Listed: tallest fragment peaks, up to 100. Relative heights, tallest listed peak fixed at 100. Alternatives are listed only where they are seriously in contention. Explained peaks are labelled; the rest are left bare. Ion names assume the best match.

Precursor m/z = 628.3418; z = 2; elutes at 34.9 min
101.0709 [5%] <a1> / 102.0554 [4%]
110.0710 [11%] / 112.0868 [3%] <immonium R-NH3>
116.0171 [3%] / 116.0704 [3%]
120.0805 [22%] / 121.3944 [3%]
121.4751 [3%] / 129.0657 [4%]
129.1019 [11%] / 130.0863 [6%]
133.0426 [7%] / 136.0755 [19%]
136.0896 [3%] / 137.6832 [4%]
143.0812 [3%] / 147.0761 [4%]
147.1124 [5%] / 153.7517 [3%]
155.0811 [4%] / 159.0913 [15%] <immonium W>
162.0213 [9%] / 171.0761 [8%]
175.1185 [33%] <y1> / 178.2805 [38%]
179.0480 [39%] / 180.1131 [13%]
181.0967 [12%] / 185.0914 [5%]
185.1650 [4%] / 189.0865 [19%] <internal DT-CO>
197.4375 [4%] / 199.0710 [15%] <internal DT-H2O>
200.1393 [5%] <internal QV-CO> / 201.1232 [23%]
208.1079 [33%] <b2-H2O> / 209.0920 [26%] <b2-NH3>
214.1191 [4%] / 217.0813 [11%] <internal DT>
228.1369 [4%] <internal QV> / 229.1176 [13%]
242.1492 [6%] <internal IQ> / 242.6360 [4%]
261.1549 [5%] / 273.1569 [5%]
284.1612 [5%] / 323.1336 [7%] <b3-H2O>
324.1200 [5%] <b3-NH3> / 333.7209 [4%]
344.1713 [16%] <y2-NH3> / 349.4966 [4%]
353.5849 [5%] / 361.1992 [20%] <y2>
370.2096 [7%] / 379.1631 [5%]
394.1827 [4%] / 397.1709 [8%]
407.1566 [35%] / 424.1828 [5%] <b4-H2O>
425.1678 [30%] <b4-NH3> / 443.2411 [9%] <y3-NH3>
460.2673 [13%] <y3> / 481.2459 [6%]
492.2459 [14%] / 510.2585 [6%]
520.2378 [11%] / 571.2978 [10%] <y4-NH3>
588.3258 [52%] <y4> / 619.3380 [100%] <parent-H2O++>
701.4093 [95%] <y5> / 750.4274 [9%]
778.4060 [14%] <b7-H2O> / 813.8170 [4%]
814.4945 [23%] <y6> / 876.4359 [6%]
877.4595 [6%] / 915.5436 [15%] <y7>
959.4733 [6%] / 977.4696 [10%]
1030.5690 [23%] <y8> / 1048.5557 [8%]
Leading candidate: QPDTIIQVWR
ID confidence: 99%
Alternatives: nothing close
Molecular formula: C57H90N16O16; Monoisotopic mass: 1254.6721 Da; Precursor error: -2.4 ppm; Intensity explained: 56%; Protein match: Beta-hexosaminidase subunit alpha (HEXA, P06865); Residues: 384-393; Taxon: Homo sapiens; Measured neutral mass: 1254.669 Da

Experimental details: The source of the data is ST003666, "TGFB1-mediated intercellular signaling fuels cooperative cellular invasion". Species of origin: Homo sapiens. The sample: material: conditioned medium; strain: follower subpopulation. Cleavage enzyme: trypsin. These are HCD spectra acquired on Thermo Orbitrap Fusion Lumos Tribrid.